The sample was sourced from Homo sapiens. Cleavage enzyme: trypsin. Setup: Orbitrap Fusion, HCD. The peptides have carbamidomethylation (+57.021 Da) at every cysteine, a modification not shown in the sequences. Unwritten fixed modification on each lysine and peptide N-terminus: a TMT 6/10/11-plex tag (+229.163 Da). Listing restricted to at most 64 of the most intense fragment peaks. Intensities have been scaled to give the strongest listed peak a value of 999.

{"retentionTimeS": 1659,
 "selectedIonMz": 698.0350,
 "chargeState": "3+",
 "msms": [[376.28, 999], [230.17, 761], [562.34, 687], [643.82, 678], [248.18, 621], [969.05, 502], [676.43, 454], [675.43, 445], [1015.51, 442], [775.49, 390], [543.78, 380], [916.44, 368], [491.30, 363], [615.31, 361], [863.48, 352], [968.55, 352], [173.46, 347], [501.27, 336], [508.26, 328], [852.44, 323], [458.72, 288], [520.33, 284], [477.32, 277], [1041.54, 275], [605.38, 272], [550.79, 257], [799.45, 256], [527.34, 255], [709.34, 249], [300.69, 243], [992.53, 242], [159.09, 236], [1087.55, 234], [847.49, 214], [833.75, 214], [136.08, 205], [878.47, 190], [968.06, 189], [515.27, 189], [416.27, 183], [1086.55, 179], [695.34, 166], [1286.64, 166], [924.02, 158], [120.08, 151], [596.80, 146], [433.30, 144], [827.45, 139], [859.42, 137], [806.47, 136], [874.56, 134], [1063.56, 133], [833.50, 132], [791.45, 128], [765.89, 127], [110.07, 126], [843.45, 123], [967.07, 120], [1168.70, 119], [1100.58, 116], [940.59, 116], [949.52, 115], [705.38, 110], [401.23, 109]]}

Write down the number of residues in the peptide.
The peptide has 14 residues.

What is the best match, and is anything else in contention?
RVDENWAEGMLADK, 99%

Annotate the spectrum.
{"Imm-W": 159.09, "cleaved tag": 230.17, "b_3++": 300.69, "y_1": 376.28, "y_2": 491.30, "b_6++": 515.27, "b_7++": 550.79, "y_3": 562.34, "b_8++": 615.31, "b_9++": 643.82, "y_4": 675.43, "b_10++": 709.34, "b_11++": 765.89, "y_5": 806.47, "b_5": 843.45, "y_6": 863.48, "y_7": 992.53, "y_8": 1063.56, "b_7": 1100.58, "b_9": 1286.64}

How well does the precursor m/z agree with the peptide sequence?
The theoretical value, m/z 698.0348, yields a relative error of +0.3 ppm.